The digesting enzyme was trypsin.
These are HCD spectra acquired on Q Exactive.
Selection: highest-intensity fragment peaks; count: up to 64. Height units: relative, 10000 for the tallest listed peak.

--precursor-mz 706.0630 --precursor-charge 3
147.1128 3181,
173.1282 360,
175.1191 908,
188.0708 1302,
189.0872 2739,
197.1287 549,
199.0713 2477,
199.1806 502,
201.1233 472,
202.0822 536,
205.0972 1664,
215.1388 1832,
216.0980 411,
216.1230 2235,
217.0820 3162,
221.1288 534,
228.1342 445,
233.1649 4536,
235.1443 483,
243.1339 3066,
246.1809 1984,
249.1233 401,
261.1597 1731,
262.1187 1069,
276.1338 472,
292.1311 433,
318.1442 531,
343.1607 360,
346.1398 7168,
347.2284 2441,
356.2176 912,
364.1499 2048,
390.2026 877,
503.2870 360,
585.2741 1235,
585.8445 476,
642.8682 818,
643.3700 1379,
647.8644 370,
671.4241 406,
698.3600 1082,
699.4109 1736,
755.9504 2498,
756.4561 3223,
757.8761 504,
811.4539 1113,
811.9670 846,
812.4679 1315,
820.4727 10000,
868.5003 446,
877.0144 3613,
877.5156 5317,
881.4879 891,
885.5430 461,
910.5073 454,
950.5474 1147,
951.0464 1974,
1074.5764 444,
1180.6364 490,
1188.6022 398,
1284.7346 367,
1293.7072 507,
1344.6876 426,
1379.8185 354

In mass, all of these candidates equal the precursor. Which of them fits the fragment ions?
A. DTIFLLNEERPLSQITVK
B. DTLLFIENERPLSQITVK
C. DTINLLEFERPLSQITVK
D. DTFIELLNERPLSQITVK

Option D. Match counts for b and y ions: 8 for A, 9 for B, 7 for C and 14 for D.

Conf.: 99%
What each peak is: 147.1128 [y1], 173.1282 [int. LS-CO], 189.0872 [a2], 197.1287 [int. IT-H2O], 199.0713 [b2-H2O], 201.1233 [int. LS], 215.1388 [int. IT], 216.0980 [int. SQ], 217.0820 [b2], 221.1288 [int. TF-CO], 228.1342 [int. LN], 233.1649 [int. FI-CO], 243.1339 [int. IE], 246.1809 [y2], 249.1233 [int. TF], 261.1597 [int. FI], 346.1398 [b3-H2O], 347.2284 [y3], 356.2176 [int. IEL], 364.1499 [b3], 390.2026 [int. FIE], 503.2870 [int. FIEL], 585.8445 [y10++], 642.8682 [y11++], 699.4109 [y12++], 755.9504 [y13++], 756.4561 [y13++ iso1], 811.9670 [y14-NH3++], 812.4679 [y14-NH3++ iso1], 820.4727 [y14++], 877.0144 [y15++], 877.5156 [y15++ iso1], 885.5430 [y8], 950.5474 [y16++], 951.0464 [y16++ iso1], 1284.7346 [y11]